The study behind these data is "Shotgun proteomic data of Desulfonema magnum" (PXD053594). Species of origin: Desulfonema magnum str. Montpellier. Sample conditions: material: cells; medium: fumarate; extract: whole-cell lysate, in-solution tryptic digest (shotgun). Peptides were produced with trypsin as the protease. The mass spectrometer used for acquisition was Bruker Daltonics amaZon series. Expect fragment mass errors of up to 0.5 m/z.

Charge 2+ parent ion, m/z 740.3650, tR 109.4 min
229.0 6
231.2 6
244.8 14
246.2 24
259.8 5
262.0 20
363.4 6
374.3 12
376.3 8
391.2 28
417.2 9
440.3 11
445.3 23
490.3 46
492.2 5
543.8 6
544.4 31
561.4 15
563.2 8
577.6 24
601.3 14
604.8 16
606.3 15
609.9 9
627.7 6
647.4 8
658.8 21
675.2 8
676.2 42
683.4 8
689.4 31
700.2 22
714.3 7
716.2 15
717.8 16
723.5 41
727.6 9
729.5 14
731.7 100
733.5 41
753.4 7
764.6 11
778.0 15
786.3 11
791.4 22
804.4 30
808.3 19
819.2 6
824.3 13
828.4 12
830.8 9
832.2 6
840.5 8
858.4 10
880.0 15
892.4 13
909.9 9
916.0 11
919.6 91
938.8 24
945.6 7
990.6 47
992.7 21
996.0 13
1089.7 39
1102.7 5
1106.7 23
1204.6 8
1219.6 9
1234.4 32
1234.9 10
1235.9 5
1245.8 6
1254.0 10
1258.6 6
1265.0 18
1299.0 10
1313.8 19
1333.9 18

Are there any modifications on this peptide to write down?
No reportable modification.

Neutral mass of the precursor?
With 1.00728 as the proton mass, (m/z − 1.00728) × 2 = 1478.715 Da.

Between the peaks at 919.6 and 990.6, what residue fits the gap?
For a gap of 71.0, the match is alanine (A), with residue mass 71.0.

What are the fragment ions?
ion	m/z
y2 +VK	246.2
y3 +Q	374.3
y4 +A	445.3
y6 +PF	689.4
y7 +D	804.4
y8 +D	919.6
y9 +A	990.6
y10 +V	1089.7
y11++ +E	609.9
y12++ +F	683.4
b2 +NF	262.0
b3 +E	391.2
b4 +V	490.3
b5 +A	561.4
b6 +D	676.2
b7 +D	791.4
b10 +PFA	1106.7
b11 +Q	1234.4
a3	363.4
parent-H2O++	731.7

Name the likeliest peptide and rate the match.
NFEVADDPFAQVK
Confidence: 99%
Alternative assignments: none in contention